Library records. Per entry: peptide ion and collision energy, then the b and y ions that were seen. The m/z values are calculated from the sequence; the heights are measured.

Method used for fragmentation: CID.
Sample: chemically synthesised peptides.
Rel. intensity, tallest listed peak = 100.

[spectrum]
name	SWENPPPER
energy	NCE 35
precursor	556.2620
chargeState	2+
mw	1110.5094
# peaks
175.119: I = 2 [y(1)]
274.119: I = 29 [b(2)]
298.164: I = 7 [y(5) 2+]
401.214: I = 5 [y(3)]
403.161: I = 13 [b(3)]
419.706: I = 7 [y(7) 2+]
498.267: I = 17 [y(4)]
512.746: I = 1 [y(8) 2+]
517.204: I = 51 [b(4)]
595.320: I = 100 [y(5)]
614.257: I = 7 [b(5)]
709.363: I = 31 [y(6)]
711.310: I = 3 [b(6)]
838.405: I = 30 [y(7)]
937.405: I = 3 [b(8)]

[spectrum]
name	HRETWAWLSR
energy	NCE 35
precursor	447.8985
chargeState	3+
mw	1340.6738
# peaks
175.119: I = 5 [y(1)]
188.121: I = 2 [y(3) 2+]
212.109: I = 2 [b(3) 2+]
262.151: I = 29 [y(2)]
281.161: I = 13 [y(4) 2+]
294.167: I = 3 [b(2)]
316.679: I = 5 [y(5) 2+]
355.672: I = 47 [b(5) 2+]
375.235: I = 86 [y(3)]
391.191: I = 92 [b(6) 2+]
409.719: I = 2 [y(6) 2+]
423.210: I = 2 [b(3)]
484.230: I = 55 [b(7) 2+]
524.258: I = 6 [b(4)]
540.772: I = 25 [b(8) 2+]
561.314: I = 100 [y(4)]
584.288: I = 5 [b(9) 2+]
602.815: I = 9 [y(9) 2+]
632.352: I = 40 [y(5)]
710.337: I = 15 [b(5)]
781.374: I = 34 [b(6)]
818.431: I = 3 [y(6)]
967.453: I = 2 [b(7)]

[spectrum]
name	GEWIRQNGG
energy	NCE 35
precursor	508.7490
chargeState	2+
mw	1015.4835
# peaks
187.071: I = 11 [b(2)]
247.104: I = 4 [y(3)]
322.677: I = 1 [y(6) 2+]
373.151: I = 26 [b(3)]
375.162: I = 8 [y(4)]
385.701: I = 2 [b(6) 2+]
415.717: I = 100 [y(7) 2+]
442.722: I = 26 [b(7) 2+]
471.233: I = 32 [b(8) 2+]
480.238: I = 4 [y(8) 2+]
486.235: I = 40 [b(4)]
531.263: I = 50 [y(5)]
642.336: I = 14 [b(5)]
644.347: I = 27 [y(6)]
770.394: I = 9 [b(6)]
830.427: I = 16 [y(7)]
884.437: I = 9 [b(7)]